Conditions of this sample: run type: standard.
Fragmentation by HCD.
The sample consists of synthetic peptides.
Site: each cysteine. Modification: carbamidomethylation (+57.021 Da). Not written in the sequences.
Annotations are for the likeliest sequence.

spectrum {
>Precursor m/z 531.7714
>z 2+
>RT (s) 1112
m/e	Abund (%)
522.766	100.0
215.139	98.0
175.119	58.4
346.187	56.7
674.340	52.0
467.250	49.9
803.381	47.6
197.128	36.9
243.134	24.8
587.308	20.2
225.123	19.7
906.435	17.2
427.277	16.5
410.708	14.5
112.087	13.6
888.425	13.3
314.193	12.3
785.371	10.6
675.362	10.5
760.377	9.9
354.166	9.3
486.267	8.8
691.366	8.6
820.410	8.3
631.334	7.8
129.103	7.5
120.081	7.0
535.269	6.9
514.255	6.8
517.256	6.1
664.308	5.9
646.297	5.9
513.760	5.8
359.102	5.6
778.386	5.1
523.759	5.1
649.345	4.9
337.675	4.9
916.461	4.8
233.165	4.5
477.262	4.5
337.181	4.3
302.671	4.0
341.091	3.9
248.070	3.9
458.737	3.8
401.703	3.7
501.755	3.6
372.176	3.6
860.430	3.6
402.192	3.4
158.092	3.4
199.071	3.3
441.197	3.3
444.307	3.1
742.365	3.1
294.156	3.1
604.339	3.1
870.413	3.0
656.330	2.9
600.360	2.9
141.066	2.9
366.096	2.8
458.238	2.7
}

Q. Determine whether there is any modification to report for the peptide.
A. No, none to report.

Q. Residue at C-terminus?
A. R (arginine).

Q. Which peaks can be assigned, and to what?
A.
- 112.087: immonium R-NH3
- 158.092: y(1)-NH3
- 175.119: y(1)
- 215.139: a(2)
- 225.123: b(2)-H2O
- 243.134: b(2)
- 248.070: int. SC
- 294.156: y(4)-NH3++
- 302.671: y(4)++
- 314.193: y(2)-NH3
- 337.181: y(5)-H2O++
- 337.675: y(5)-NH3++
- 346.187: y(5)++
- 354.166: b(3)-H2O
- 372.176: b(3)
- 401.703: y(6)-H2O++
- 402.192: y(6)-NH3++
- 410.708: y(6)++
- 427.277: y(3)-NH3
- 441.197: b(4)-H2O
- 444.307: y(3)
- 458.737: y(7)-NH3++
- 467.250: y(7)++
- 517.256: int. SCLR
- 522.766: precursor-H2O++
- 587.308: y(4)-NH3
- 604.339: y(4)
- 674.340: y(5)-NH3
- 691.366: y(5)
- 803.381: y(6)-NH3
- 820.410: y(6)
- 860.430: a(7)
- 870.413: b(7)-H2O
- 888.425: b(7)
- 916.461: y(7)-NH3

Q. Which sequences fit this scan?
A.
1. ELESCLRR - 99%

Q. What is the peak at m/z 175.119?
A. m/z 175.119 is labelled y(1), which refers to the last residue (R), charge 1+.

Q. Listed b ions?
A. b2, b3 and b7.

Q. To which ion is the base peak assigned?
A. Ion precursor-H2O++ is the peak at m/z 522.766: the whole peptide after loss of water.